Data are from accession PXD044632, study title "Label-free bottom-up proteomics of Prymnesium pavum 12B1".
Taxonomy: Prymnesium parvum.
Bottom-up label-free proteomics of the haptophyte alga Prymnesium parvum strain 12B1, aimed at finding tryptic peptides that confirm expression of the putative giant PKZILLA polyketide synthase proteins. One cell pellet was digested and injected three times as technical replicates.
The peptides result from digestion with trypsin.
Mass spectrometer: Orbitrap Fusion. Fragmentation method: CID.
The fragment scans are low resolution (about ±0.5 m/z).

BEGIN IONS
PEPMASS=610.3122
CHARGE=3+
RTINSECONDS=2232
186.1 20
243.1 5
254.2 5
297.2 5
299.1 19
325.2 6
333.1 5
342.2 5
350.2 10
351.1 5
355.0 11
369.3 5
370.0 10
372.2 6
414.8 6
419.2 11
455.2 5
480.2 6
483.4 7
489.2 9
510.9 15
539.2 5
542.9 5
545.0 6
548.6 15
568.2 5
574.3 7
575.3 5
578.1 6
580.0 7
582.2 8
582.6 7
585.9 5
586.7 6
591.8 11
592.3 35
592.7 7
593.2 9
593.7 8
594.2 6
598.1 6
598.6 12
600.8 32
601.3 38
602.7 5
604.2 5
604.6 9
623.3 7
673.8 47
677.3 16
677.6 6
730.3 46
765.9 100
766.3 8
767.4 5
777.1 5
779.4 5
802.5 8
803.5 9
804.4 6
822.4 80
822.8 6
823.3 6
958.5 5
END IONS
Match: GQLALTC(cam)KEEAAERPR - high
Precursor mass error: -6.2 ppm; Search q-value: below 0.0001; From protein: S1 motif domain-containing protein (AB1Y20_008465, A0AB34IUL3); Observed mass: 1827.915 Da; Order not fixed by the main ion series: G1-Q2, C7-E10, A12-R14, P15-R16
Assignments: 186.1 b2; 254.2 y2-H2O; 299.1 b3; 350.2 y6^2; 370.0 b4; 483.4 b5; 510.9 y13^3; 539.2 y4-H2O; 548.6 y14^3; 592.3 b11-H2O^2; 601.3 b11^2; 604.6 prec-H2O^3; 623.3 y10^2; 673.8 y11^2; 730.3 y12^2; 765.9 y13^2; 779.4 b14^2; 822.4 y14^2